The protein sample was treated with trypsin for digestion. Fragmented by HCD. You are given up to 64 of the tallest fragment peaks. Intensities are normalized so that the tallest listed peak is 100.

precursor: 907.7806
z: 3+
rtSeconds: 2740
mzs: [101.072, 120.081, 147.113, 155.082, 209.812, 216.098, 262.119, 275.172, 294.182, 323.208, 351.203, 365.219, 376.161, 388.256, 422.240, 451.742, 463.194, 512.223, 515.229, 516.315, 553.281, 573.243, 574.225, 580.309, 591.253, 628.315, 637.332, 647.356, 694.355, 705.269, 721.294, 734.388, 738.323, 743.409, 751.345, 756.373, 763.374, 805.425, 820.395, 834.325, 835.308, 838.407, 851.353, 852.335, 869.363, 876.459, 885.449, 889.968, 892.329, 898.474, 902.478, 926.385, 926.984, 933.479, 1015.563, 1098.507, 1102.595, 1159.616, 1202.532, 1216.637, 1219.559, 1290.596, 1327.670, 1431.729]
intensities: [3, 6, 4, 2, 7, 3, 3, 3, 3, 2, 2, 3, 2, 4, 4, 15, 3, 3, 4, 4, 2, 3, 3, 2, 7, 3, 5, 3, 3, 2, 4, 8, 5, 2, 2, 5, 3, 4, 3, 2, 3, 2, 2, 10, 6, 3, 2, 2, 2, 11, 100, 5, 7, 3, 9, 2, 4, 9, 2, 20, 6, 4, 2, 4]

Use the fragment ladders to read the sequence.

The precursor sits at m/z 907.7806 with charge 3+, so the neutral mass is 2720.320 Da.

Reading the y ions from the C-terminus, with water plus a proton (19.018) as the start:
y1 147.113: +128.095 = K
y2 275.172: +128.059 = Q
y3 388.256: +113.084 = L/I
y4 516.315: +128.059 = Q
y5 647.356: +131.041 = M
y6 734.388: +87.032 = S
y7 805.425: +71.037 = A
y8 902.478: +97.053 = P
y9 1015.563: +113.085 = L/I
y10 1102.595: +87.032 = S
y11 1159.616: +57.021 = G
y12 1216.637: +57.021 = G
y14 1431.729: +215.092 = a gap, perhaps N + T, or Q + S
MH+ - last y ion: 1289.60 = an unresolved gap

b ions, from the N-terminus, starting at a proton (1.007):
b2 262.119: +261.112 = a gap, perhaps F + N
b3 376.161: +114.042 = N
b4 463.194: +87.033 = S
b5 591.253: +128.059 = Q
b6 738.323: +147.070 = F
b7 869.363: +131.040 = M
b8 926.385: +57.022 = G
b? 1219.559: +293.174 = a gap, perhaps H + R
b? 1290.596: +71.037 = A

These singly charged ions give only part of the sequence: <gap 261.112>NSQFMG<gap 293.174>A<gap 215.092>GGSLPASMQLQK. L is written for L/I.

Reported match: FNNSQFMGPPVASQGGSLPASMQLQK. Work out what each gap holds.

The gap of 261.112 is FN, calculated 261.111.
The gap of 293.174 is PPV, calculated 293.174.
The gap of 215.092 is SQ, calculated 215.091.
Total: 2720.305 Da calculated, 2720.320 Da from the precursor.

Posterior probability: 99%
Peaks accounted for:
ion	m/z
immonium Q	101.072
immonium F	120.081
y1	147.113
int(GP)	155.082
int(SQ)	216.098
b2	262.119
y2	275.172
int(PPV)	294.182
int(GPPV)	351.203
int(PPVA)	365.219
b3	376.161
y3	388.256
y8^2+	451.742
b4	463.194
int(PASMQ)	515.229
y4	516.315
b5-H2O	573.243
b5-NH3	574.225
y11^2+	580.309
b5	591.253
int(PASMQL)	628.315
y5	647.356
b6-NH3	721.294
y6	734.388
b6	738.323
y7	805.425
b7-H2O	851.353
b7-NH3	852.335
b7	869.363
y8-NH3	885.449
y18-NH3^2+	889.968
y18^2+	898.474
y8	902.478
b8	926.385
y19^2+	926.984
y9	1015.563
y10	1102.595
y11	1159.616
b11-NH3	1202.532
y12	1216.637
b11	1219.559
b12	1290.596
y13-NH3	1327.670
y14	1431.729